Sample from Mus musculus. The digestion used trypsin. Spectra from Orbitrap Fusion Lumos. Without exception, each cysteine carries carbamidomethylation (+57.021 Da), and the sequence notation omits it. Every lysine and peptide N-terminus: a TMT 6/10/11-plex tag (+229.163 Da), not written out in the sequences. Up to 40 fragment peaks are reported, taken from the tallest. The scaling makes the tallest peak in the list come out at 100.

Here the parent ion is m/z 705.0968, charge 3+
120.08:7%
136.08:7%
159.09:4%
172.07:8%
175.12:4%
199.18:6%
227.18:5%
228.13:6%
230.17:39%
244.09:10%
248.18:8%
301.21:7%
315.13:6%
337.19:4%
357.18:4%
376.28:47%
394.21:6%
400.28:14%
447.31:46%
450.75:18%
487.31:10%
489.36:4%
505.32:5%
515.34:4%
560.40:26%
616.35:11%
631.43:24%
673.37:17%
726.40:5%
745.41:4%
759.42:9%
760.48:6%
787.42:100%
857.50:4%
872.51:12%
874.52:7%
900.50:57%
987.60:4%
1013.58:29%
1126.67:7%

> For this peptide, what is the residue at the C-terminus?
Lysine, K.

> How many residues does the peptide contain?
Length: 16 residues.

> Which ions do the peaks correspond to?
| m/z | ion |
|---|---|
| 787.42 | b6 |
| 900.50 | b7 |
| 376.28 | y1 |
| 447.31 | y2 |
| 230.17 | whole tag |
| 1013.58 | b8 |
| 560.40 | y3 |
| 631.43 | y4 |
| 673.37 | b5 |
| 400.28 | b2 |
| 872.51 | a7 |
| 616.35 | b4 |
| 244.09 | internal-NE |
| 487.31 | b3 |
| 759.42 | a6 |
| 172.07 | internal-GN |
| 1126.67 | b9 |
| 301.21 | b1 |
| 874.52 | y6 |
| 760.48 | y5 |
| 315.13 | internal-NEA |
| 199.18 | internal-LL-CO |
| 228.13 | internal-NL |
| 227.18 | internal-LL |
| 357.18 | internal-LNE |
| 857.50 | y14^2 |
| 987.60 | y7 |

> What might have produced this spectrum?
AVSEGNLLLLNEALAK
Assignment confidence: confident
Runners-up: none

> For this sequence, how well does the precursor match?
Expected m/z 705.0926; deviation +5.9 ppm.

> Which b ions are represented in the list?
b1, b2, b3, b4, b5, b6, b7, b8 and b9.